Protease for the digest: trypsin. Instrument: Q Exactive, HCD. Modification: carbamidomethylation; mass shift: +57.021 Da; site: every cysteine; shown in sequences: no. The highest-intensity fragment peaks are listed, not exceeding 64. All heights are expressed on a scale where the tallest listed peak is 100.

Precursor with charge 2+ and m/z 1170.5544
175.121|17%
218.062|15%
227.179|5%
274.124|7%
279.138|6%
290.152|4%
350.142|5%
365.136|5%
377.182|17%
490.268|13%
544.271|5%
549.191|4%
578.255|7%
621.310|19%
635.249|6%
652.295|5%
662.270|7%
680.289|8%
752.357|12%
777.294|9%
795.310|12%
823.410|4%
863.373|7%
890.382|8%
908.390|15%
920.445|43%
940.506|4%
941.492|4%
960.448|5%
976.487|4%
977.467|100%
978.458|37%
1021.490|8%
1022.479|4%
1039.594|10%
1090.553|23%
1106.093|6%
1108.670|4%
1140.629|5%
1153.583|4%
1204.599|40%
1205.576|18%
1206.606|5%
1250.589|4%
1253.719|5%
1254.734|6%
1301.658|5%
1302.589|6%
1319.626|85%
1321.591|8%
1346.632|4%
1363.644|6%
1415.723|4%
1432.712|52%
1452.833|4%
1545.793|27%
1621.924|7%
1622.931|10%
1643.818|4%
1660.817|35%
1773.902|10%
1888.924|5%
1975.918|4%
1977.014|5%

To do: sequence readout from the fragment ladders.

The neutral mass is 2339.094 Da for the 2+ precursor at m/z 1170.5544.

y series, reading in from the C-terminus, initial value water plus a proton (19.018):
y1 175.121: +156.103 = R
y2 290.152: +115.031 = D
y3 377.182: +87.030 = S
y4 490.268: +113.086 = L/I
y5 621.310: +131.042 = M
y6 752.357: +131.047 = M
y8 920.445: +168.088 = a gap consistent with A + P
y9 977.467: +57.022 = G
y10 1090.553: +113.086 = L/I
y11 1204.599: +114.046 = N
y12 1319.626: +115.027 = D
y13 1432.712: +113.086 = L/I
y14 1545.793: +113.081 = L/I
y15 1660.817: +115.024 = D
y16 1773.902: +113.085 = L/I
y17 1888.924: +115.022 = D
Last y ion to whole peptide (MH+): 451.18 = a gap (residues unknown)

b ladder, read from the N-terminal end, beginning with a proton (1.007):
b2 218.062: +217.055 = a gap consistent with C(+57.02) + G
b3 365.136: +147.074 = F
b 795.310: +430.174 = a gap (residues unknown)
b 908.390: +113.080 = L/I
b 1021.490: +113.100 = L/I
b 1363.644: +342.154 = a gap (residues unknown)

b 365.136 plus y 1888.924 differs from the neutral mass plus two protons by 87.05 = S

The steps fix [217.055]FSDLDLLDNLG[168.088]MMLSDR, where a mass stands for residues that they leave open. L = Leu or Ile.

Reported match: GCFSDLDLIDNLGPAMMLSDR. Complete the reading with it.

Gap 217.055 -> GC(cam) (217.052)
Gap 168.088 -> PA (168.090)
Peptide mass: 2339.060 Da (calculated).

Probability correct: 0.99
Fragment assignments:
| m/z | ion |
|---|---|
| 977.47 | y9 |
| 1319.63 | y12 |
| 1432.71 | y13 |
| 920.45 | y8 |
| 1204.60 | y11 |
| 1660.82 | y15 |
| 1545.79 | y14 |
| 1090.55 | y10 |
| 621.31 | y5 |
| 175.12 | y1 |
| 377.18 | y3 |
| 218.06 | b2 |
| 908.39 | b8 |
| 490.27 | y4 |
| 752.36 | y6 |
| 795.31 | b7 |
| 1773.90 | y16 |
| 777.29 | b7-H2O |
| 890.38 | b8-H2O |
| 1021.49 | b9 |
| 662.27 | b6-H2O |
| 1302.59 | y12-NH3 |
| 1363.64 | b12 |
| 1888.92 | y17 |
| 227.18 | LI internal |
| 365.14 | b3 |
| 544.27 | PAMML internal |
| 960.45 | y9-NH3 |
| 1643.82 | y15-NH3 |
| 290.15 | y2 |
| 549.19 | b5-H2O |